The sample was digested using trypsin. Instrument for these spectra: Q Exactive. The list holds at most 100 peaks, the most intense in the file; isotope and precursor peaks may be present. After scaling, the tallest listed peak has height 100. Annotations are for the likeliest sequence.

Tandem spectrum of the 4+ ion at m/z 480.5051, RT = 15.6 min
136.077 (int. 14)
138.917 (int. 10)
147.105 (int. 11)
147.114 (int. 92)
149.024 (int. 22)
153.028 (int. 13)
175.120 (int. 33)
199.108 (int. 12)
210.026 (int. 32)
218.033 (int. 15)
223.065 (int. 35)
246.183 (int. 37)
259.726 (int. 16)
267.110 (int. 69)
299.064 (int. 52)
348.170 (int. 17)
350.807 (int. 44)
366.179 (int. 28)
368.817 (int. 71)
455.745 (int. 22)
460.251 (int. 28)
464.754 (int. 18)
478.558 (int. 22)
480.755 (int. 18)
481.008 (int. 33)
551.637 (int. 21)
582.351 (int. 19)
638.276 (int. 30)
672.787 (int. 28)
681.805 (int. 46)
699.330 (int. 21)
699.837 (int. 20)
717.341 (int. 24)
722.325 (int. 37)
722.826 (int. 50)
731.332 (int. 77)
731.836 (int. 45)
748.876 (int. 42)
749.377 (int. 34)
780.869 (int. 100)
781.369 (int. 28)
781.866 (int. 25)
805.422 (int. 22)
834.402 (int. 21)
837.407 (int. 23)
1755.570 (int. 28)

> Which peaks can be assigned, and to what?
y1 (147.114) | y2 (246.183) | b2 (267.110) | b3-H2O (348.170) | b3 (366.179) | y14+++ (551.637) | y10++ (582.351) | b11++ (681.805) | b12-H2O++ (722.325) | b12-NH3++ (722.826) | b12++ (731.332) | b12++ M+1 (731.836) | b13++ (780.869) | b13++ M+1 (781.369) | b13++ M+2 (781.866) | b14++ (837.407)

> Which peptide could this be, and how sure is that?
HEVQM[+15.9949]DHRPESVVLVK (confident)

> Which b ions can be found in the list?
b2, b3, b11, b12, b13 and b14.

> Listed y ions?
y1, y2, y10 and y14.